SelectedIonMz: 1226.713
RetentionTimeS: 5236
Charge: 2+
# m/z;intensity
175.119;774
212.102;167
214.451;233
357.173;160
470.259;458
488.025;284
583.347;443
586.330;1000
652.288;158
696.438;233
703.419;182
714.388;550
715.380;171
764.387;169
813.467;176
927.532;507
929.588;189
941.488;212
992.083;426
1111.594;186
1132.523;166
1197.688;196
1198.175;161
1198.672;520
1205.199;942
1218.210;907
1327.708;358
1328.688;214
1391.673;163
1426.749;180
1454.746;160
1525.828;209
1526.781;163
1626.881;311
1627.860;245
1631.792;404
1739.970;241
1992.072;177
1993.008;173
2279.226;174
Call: IINELILTAQEREILGGLTVTR
Reliability: probable
Mods: none
Share of listed intensity explained: 37%
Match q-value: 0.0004
Source protein: Far upstream element (FUSE) binding protein 3 (Fubp3, Q3TIX6)
Position in protein: 316-337
Neutral mass: 2451.411 Da
Assigned peaks: 175.12 y1, 470.26 b4, 583.35 b5, 696.44 b6, 703.42 y7, 813.47 y15-H2O(2+), 929.59 y9, 992.08 y18(2+), 1197.69 y11-NH3, 1218.21 p-NH3(2+), 1525.83 y14-NH3, 1626.88 y15-NH3, 1739.97 y16-NH3

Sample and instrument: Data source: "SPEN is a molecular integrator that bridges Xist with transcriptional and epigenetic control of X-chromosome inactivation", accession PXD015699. The specimen is from Mus musculus. Sample details: material: nuclear extract; extract: GFP-trap immunoprecipitate. Peptides were generated by digestion with trypsin. Instrument: Q Exactive HF-X, HCD.